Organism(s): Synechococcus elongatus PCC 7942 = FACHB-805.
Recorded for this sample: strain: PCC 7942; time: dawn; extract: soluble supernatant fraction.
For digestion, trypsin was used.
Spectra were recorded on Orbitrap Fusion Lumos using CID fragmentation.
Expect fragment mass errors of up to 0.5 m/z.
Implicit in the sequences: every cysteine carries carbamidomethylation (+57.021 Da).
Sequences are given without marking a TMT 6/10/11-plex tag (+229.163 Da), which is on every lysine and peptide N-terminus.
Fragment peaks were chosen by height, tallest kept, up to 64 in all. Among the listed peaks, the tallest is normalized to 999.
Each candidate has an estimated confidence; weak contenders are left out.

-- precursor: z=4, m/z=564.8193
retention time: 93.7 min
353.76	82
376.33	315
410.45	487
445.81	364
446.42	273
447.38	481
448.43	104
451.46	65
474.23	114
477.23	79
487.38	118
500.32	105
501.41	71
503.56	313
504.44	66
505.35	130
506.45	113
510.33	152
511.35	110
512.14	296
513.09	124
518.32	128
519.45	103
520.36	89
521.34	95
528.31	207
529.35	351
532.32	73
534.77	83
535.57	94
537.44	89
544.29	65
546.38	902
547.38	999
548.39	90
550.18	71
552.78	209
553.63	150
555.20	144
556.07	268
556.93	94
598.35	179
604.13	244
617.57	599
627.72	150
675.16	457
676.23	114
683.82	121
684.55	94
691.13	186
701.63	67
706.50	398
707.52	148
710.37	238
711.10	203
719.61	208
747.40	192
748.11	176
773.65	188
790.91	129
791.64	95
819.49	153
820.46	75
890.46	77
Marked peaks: y1 376.33 | y2 447.38 | y2 M+1 448.43 | y3 518.32 | b9++ 617.57 | b10++ 691.13 | b4 706.50 | b4 M+1 707.52 | y12++ 719.61 | b11++ 747.40 | b12++ 790.91 | b5 or b13++ 819.49 | b6 890.46
Potential peptides:
1. SELFIADEVFLSGTAAK 0.99
Formula: C98[13C]8H168N20[15N]2O31
Matched intensity: 24%
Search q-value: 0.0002
Protein's organism: Synechococcus elongatus
Residues the ladder does not order: S1-F4, D7-V9, G13-T14